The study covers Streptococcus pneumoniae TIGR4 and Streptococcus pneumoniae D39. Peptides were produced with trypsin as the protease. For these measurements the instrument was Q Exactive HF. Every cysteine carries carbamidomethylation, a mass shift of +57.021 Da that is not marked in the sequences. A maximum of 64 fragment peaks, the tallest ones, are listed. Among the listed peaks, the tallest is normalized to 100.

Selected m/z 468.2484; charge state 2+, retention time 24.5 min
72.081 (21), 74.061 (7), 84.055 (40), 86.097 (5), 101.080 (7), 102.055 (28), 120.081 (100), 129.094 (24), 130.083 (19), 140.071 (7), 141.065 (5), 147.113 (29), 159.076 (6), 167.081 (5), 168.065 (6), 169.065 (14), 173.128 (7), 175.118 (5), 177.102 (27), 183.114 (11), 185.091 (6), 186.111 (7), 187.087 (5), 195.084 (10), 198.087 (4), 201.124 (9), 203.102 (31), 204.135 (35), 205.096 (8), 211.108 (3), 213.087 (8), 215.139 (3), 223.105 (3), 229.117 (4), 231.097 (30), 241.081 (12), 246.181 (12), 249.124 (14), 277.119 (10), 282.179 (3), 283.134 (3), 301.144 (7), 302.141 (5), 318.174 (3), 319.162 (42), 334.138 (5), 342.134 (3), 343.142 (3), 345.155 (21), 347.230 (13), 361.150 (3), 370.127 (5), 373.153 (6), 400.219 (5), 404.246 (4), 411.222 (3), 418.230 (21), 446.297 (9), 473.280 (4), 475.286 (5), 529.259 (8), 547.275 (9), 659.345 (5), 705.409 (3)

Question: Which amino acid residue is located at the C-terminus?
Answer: Lysine, i.e. K.

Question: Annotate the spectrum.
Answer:
y1 147.113
y2 246.181
y4 404.246
y5 475.286
b2 231.097
b2-H2O 213.087
a1 74.061
a2 203.102
imm(V) 72.081
imm(E) 102.055

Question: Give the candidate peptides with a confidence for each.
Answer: TEVMASAVK
Probability: 99%

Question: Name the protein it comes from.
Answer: Pyruvate kinase (pyk, A0A0H2ZQE0, Streptococcus pneumoniae), residues 384 to 392.